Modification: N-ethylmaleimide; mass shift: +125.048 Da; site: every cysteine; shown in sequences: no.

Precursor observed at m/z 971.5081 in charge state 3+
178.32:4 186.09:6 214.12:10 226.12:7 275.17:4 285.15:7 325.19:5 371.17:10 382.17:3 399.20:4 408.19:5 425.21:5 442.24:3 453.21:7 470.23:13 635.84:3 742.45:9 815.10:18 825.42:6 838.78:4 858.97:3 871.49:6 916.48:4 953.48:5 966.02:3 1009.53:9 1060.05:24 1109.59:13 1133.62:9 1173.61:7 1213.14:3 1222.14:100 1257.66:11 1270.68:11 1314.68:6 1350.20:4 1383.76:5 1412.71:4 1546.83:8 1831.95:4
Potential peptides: {"VNANAPQVTSVDAVYIHYVEPVSLAAGK": 0.99}
Formula: C131H206N34O41; Calculated monoisotopic mass: 2911.5080 Da; Matched intensity: 86%; Backbone bonds with an ion: 18 of 27; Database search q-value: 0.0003; Protein match: Phosphoribosylformylglycinamidine synthase (FGENESH: predicted gene_6.483, A0A0K3CGM3); Position in protein: 22-49; Organism: Rhodotorula toruloides; Measured neutral mass: 2911.502 Da; Order taken from the database: V1-N2, A13-V14, Y18-V19, P21-A25, A26-K28
Peak identities:
- y23²⁺, 1222.14
- y20²⁺, 1060.05
- b5, 470.23
- y21²⁺, 1109.59
- y12, 1270.68
- y24²⁺, 1257.66
- b2, 214.12
- NANA internal, 371.17
- y8, 742.45
- y11, 1133.62
- y19²⁺, 1009.53
- y14, 1546.83
- b5-NH3, 453.21
- b3, 285.15
- PQ internal, 226.12
- y22²⁺, 1173.61
- y25²⁺, 1314.68
- y9, 871.49
- NA internal, 186.09
- PQV internal, 325.19
- y13, 1383.76
- y26²⁺, 1350.20
- y17²⁺, 916.48
- b4, 399.20
- y17, 1831.95
- y3, 275.17
- y12²⁺, 635.84
- y23-H2O²⁺, 1213.14
- y16²⁺, 858.97
- y18²⁺, 966.02
- a5, 442.24
- b4-NH3, 382.17

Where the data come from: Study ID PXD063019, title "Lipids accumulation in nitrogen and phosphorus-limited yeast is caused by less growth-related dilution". Species in the dataset: Yarrowia lipolytica and Rhodotorula toruloides. Conditions of this sample: strain: IFO0880; material: cells; method: label-free data-dependent acquisition, Orbitrap Fusion Lumos. Digestion was done with trypsin. Fragmentation used: HCD.